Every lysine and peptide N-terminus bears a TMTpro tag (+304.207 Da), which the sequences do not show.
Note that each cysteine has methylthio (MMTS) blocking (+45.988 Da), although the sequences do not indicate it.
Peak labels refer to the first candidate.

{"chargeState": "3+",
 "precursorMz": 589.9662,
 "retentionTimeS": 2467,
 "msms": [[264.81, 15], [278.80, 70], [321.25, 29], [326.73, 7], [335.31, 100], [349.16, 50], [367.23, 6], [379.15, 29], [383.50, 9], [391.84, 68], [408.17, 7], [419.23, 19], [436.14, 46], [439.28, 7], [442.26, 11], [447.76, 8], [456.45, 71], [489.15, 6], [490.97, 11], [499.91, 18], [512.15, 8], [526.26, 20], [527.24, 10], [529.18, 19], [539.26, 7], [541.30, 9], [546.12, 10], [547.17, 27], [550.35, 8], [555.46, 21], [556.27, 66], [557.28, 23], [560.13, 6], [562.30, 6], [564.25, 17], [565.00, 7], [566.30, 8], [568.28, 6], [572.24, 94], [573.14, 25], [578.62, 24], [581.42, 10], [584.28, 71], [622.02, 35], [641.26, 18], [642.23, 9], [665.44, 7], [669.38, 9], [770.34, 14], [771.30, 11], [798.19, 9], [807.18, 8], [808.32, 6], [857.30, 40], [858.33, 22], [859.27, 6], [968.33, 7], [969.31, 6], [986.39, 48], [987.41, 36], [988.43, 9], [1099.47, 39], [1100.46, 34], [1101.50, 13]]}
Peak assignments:
| m/z | ion |
|---|---|
| 278.80 | b2 2+ |
| 321.25 | y5 2+ |
| 335.31 | b3 2+ |
| 391.84 | b4 2+ |
| 419.23 | b1 |
| 439.28 | y3 |
| 456.45 | b5 2+ |
| 490.97 | b6-H2O 2+ |
| 499.91 | b6 2+ |
| 526.26 | y4 |
| 539.26 | b2-NH3 |
| 541.30 | y9-H2O 2+ |
| 550.35 | y9 2+ |
| 555.46 | b7-H2O 2+ |
| 556.27 | b2 |
| 557.28 | b2 13C |
| 564.25 | b7 2+ |
| 584.28 | p-H2O 3+ |
| 622.02 | b8 2+ |
| 641.26 | y5 |
| 642.23 | y5 13C |
| 665.44 | b9 2+ |
| 669.38 | b3 |
| 770.34 | y6 |
| 857.30 | y7 |
| 858.33 | y7 13C |
| 968.33 | y8-H2O |
| 986.39 | y8 |
| 987.41 | y8 13C |
| 1099.47 | y9 |
| 1100.46 | y9 13C |
Candidate: NHLLESEDSYTR
Confidence: almost certain
Modifications: only the fixed ones
Intensity explained: 65%
Cleavages seen: 9 of 11
Taxon: Homo sapiens
Order not fixed by the main ion series: Y10-R12

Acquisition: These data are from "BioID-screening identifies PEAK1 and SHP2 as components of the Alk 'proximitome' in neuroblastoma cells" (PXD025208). Sample: Homo sapiens. The sample: strain: neuroblastoma cell line expressing inducible ALK-BirA*; material: cells; extract: streptavidin pull-down of biotinylated proteins. Proteins were subjected to digestion with trypsin. Spectra from Orbitrap Fusion Lumos, fragmentation method CID. Fragment tolerance: 0.5 m/z.